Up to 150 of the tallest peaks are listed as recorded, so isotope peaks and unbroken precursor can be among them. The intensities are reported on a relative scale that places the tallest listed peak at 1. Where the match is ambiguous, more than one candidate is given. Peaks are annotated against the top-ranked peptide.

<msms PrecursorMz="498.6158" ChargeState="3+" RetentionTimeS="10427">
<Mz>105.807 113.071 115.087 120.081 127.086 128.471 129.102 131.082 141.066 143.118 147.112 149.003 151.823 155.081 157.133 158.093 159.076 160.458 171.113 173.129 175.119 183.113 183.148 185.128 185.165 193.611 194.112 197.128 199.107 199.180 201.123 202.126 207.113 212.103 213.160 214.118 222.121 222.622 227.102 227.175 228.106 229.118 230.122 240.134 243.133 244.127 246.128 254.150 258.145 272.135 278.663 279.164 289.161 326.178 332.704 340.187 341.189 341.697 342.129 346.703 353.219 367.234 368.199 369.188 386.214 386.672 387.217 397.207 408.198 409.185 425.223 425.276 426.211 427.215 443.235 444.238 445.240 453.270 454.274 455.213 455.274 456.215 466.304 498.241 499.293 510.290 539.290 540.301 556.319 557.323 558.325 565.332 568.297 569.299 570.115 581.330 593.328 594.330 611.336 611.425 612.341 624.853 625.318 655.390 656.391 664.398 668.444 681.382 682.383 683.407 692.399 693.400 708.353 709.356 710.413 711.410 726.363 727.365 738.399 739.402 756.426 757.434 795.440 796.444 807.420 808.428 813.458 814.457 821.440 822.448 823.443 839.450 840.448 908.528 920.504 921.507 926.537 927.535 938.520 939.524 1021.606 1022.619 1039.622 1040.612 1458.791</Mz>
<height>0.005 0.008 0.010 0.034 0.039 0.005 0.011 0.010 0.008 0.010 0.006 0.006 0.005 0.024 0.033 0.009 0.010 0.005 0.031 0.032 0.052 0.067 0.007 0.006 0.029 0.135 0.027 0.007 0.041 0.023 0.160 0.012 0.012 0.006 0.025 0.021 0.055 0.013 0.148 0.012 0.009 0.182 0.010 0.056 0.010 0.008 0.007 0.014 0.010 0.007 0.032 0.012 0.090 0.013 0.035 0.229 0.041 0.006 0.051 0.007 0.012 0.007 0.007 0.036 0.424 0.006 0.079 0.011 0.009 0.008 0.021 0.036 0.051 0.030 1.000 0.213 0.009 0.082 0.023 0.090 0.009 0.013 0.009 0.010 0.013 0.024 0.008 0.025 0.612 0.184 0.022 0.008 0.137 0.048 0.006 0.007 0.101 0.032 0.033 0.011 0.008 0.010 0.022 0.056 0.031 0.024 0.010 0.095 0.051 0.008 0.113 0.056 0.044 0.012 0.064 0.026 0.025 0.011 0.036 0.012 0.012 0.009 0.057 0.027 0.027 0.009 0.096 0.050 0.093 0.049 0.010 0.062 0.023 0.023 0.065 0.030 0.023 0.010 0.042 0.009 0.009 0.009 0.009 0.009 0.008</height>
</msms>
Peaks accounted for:
- y1 +R, 175.119
- y3 +GG, 289.161
- y4 +P, 386.214
- y4(2+), 193.611
- y5 +G, 443.235
- y5(2+), 222.121
- y6 +I, 556.319
- y6(2+), 278.663
- y7 +V, 655.390
- y9 +GT, 813.458
- y10 +I, 926.537
- y11 +L, 1039.622
- b2 +ID, 229.118
- b4 +PE, 455.213
- b5 +L, 568.297
- b6 +I, 681.382
- b7 +G, 738.399
- b8 +T, 839.450
- b9 +V, 938.520
- y1-17, 158.093
- y3-17, 272.135
- y4-17, 369.188
- y5-17, 426.211
- y6-17, 539.290
- y9-18, 795.440
- y10-18, 908.528
- y11-18, 1021.606
- y13-17(2+), 624.853
- b8-18, 821.440
- b9-18, 920.504
- a2, 201.123
- a4, 427.215
- a5, 540.301
- internal GP-28, 127.086
- internal GT-28, 131.082
- internal GT-18, 141.066
- internal IG-28, 143.118
- internal GP, 155.081
- internal GT, 159.076
- internal IG, 171.113
- internal VI-28, 185.165
- internal PE-28, 199.107
- internal LI-28, 199.180
- internal GPG, 212.103
- internal VI, 213.160
- internal PE, 227.102
- internal LI, 227.175
- internal GTV-18, 240.134
- internal EL, 243.133
- internal GTV, 258.145
- internal PEL, 340.187
- internal DPE, 342.129
- internal VIGP, 367.234
- internal PELI, 453.270
- internal PELIG, 510.290
- internal PELIGT, 611.336
- y4(2+) iso1, 194.112
- a2 iso1, 202.126
- y5(2+) iso1, 222.622
- internal PE iso1, 228.106
- b2 iso1, 230.122
- y6(2+) iso1, 279.164
- internal PEL iso1, 341.189
- y4 iso1, 387.217
- y5 iso1, 444.238
- y5 iso2, 445.240
- internal PELI iso1, 454.274
- internal PELI iso2, 455.274
- b4 iso1, 456.215
- y6 iso1, 557.323
- y6 iso2, 558.325
- b5 iso1, 569.299
- internal PELIGT iso1, 612.341
- y7 iso1, 656.391
- b6 iso1, 682.383
- b7 iso1, 739.402
- y9-18 iso1, 796.444
- y9 iso1, 814.457
- b8-18 iso1, 822.448
- b8 iso1, 840.448
- b9-18 iso1, 921.507
- y10 iso1, 927.535
- b9 iso1, 939.524
Assignment: IDPELIGTVIGPGGR, probability 99%
Chemical formula: C66H112N18O21; Calculated mass: 1492.8249 Da; Mass error: +0.4 ppm; Matched intensity: 83%; Order not shown by the fragments: I1-D2, P3-E4

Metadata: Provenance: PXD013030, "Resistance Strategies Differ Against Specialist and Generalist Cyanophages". Sample conditions: organism: Synechococcus; treatment: cyanophage infection. Digestion: trypsin. Measured on Q Exactive (HCD).